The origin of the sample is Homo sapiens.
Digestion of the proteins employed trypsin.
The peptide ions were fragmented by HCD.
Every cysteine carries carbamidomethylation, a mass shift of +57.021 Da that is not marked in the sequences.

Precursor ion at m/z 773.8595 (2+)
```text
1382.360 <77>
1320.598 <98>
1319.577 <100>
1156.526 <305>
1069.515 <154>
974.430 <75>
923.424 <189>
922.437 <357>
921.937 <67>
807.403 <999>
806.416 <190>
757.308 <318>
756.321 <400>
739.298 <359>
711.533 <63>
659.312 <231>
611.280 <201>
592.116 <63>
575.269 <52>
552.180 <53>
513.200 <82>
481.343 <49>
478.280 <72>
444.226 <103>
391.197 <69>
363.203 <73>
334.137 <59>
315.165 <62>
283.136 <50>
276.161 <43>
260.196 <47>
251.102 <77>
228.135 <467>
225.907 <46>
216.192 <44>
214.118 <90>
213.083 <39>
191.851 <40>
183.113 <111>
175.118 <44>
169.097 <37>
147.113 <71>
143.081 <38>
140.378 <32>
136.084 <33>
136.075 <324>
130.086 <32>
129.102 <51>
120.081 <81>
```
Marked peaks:
  175.118 y1
  611.280 y5
  807.403 y7
  922.437 y8
  1069.515 y9
  1156.526 y10
  1319.577 y11
  228.135 b3
  391.197 b4
  363.203 a4
  251.102 internal YS
  513.200 internal YSFD
  120.081 immonium F
  136.075 immonium Y
Proposed sequence: GAVYSFDPVGSYQ[+0.9840]R
Confidence: confident
Chemical formula: C70H99N17O23
Theoretical neutral mass: 1545.7100 Da
Mass error: -3.6 ppm
Matched intensity: 50%
Organism: Homo sapiens
Precursor neutral mass: 1545.704 Da